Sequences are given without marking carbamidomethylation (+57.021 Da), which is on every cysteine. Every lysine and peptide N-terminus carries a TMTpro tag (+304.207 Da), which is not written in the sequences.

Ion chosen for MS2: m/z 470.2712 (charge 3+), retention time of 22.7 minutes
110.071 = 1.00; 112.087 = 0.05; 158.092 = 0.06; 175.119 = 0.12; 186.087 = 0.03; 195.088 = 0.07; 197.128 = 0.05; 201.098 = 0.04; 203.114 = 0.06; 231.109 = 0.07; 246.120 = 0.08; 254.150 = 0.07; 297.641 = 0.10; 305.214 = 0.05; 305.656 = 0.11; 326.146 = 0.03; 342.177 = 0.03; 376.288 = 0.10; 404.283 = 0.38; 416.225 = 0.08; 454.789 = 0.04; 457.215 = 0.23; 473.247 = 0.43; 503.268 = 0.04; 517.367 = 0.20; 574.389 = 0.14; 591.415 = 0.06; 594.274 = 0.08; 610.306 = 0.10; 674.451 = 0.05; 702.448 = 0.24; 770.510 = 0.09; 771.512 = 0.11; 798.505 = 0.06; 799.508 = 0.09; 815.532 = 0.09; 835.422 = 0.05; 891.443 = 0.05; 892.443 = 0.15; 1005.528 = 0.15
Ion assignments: y1 +R (175.12), y5 (594.27), y5(2+) (297.64), y7 +LQ (835.42), y8 +G (892.44), y9 +I (1005.53), y9(2+) (503.27), b1 +V (404.28), b2 +I (517.37), b3 +G (574.39), b5 +LQ (815.53), y1-NH3 (158.09), b5-NH3 (798.51), a1 (376.29), imm. R-NH3 (112.09)
Sequences that fit:
1) VIGLQM[+15.9949]GTNR (0.85)
2) none of these (0.15)
Explained intensity: 35%
Protein: Transgelin-2 (Tagln2, Q9WVA4)
Organism: Mus musculus
Measured neutral mass: 1407.792 Da
Peptide ends: one end was not made by the enzyme

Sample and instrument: The sample was sourced from Mus musculus. Experimental condition: extract: streptavidin-enriched biotinylated proteins; fraction: fraction 1. The digesting enzyme was trypsin. Acquired with HCD fragmentation.